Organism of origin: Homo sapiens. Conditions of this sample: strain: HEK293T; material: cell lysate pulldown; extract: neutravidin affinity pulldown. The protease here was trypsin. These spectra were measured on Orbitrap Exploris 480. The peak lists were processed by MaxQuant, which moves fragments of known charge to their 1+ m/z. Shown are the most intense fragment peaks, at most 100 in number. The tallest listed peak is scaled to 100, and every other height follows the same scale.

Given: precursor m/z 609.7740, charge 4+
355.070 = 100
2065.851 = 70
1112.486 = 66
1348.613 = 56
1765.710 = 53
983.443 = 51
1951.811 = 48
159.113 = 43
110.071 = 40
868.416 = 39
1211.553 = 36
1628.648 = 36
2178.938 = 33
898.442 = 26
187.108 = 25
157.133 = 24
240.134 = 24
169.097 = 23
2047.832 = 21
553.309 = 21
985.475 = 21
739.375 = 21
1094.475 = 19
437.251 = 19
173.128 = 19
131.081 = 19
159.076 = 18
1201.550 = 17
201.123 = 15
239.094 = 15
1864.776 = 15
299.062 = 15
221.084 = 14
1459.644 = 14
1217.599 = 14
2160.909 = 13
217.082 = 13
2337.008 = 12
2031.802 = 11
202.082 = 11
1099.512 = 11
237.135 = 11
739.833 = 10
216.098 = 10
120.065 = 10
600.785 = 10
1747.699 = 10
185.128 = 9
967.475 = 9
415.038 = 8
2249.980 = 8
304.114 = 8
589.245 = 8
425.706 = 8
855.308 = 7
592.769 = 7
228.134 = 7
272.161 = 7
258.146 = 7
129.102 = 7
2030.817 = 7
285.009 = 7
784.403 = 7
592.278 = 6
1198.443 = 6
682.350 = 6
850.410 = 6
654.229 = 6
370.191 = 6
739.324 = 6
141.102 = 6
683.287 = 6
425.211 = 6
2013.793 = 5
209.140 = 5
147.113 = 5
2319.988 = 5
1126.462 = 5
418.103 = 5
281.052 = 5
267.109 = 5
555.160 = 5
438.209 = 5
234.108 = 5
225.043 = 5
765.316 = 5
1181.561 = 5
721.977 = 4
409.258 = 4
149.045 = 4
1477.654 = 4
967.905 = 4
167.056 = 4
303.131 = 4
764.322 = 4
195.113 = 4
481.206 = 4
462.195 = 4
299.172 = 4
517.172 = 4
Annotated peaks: 2065.85 (y17), 1112.49 (y9), 1348.61 (y11), 1765.71 (y14), 983.44 (y8), 1951.81 (y16), 159.11 (a2), 110.07 (imm(H)), 868.42 (y7), 1211.55 (y10), 1628.65 (y13), 2178.94 (y18), 187.11 (b2), 157.13 (int(AL-CO)), 240.13 (b3-H2O), 169.10 (b2-H2O), 2047.83 (y17-H2O), 553.31 (y4), 739.38 (y6), 1094.48 (y9-H2O), 131.08 (int(SA-CO)), 159.08 (int(SA)), 1864.78 (y15), 1459.64 (y12-H2O), 2160.91 (y18-H2O), 217.08 (int(ES)), 2337.01 (y20), 202.08 (int(NS)), 237.14 (int(VH)), 1747.70 (y14-H2O), 185.13 (int(AL)), 2249.98 (y19), 589.25 (y14³⁺), 425.71 (y7-H2O²⁺), 228.13 (int(LN)), 272.16 (int(SAL)), 258.15 (b3), 129.10 (y1-H2O), 682.35 (y5), 850.41 (y7-H2O), 370.19 (y6²⁺), 209.14 (int(VH-CO)), 147.11 (y1), 2319.99 (y20-NH3), 418.10 (int(HC[Trioxidation]E)), 267.11 (int(EH)), 555.16 (int(HC[Trioxidation]EH)), 438.21 (int(NSVH)), 1477.65 (y12), 481.21 (int(HVED)), 299.17 (int(ALN)), 517.17 (int(VHC[Trioxidation]E))
Ranking:
1) VSALNSVHC[Trioxidation]EHVEDEGESRYK (confidence 90%)
Formula: C99H154N30O40S | Share of listed intensity explained: 66% | Backbone bonds with an ion: 18 of 20 | From protein: Acetyl-CoA carboxylase 1 (ACACA, Q13085) | Taxon: Homo sapiens | Precursor neutral mass: 2435.067 Da | Order not shown by the fragments: S18-Y20